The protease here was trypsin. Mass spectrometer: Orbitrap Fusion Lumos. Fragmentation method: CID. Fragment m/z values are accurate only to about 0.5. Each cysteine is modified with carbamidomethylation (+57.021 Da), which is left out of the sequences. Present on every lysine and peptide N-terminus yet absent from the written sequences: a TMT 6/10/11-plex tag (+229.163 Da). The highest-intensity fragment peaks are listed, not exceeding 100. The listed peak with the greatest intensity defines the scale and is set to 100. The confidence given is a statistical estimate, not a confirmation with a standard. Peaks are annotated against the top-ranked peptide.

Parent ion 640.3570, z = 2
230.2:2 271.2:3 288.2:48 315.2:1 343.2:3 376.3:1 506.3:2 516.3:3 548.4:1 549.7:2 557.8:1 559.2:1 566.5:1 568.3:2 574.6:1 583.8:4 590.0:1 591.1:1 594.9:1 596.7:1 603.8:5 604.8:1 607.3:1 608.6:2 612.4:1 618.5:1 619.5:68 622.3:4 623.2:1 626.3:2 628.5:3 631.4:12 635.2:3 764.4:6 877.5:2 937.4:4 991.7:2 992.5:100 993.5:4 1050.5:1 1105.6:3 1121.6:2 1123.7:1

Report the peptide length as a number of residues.
8 residues long.

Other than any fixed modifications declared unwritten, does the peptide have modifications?
No, nothing to report.

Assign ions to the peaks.
m/z 288.2: y2 +LR
m/z 516.3: y4 +LD
m/z 937.4: y7 +YEE
m/z 343.2: b1 +L
m/z 635.2: b3 +YE
m/z 764.4: b4 +E
m/z 877.5: b5 +L
m/z 992.5: b6 +D
m/z 1105.6: b7 +L
m/z 271.2: y2-NH3
m/z 631.4: p-H2O²⁺
m/z 993.5: b6+i

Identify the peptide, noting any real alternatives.
LYEELDLR
Confidence: 99%

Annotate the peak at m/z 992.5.
For m/z 992.5, the assignment is b6: the first 6 residues (LYEELD), charge 1+.

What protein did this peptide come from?
Farnesyl pyrophosphate synthase (Fdps, P05369), residues 304 to 311 (other genes whose proteins hold it: 1).

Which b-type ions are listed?
b1, b3, b4, b5, b6 and b7.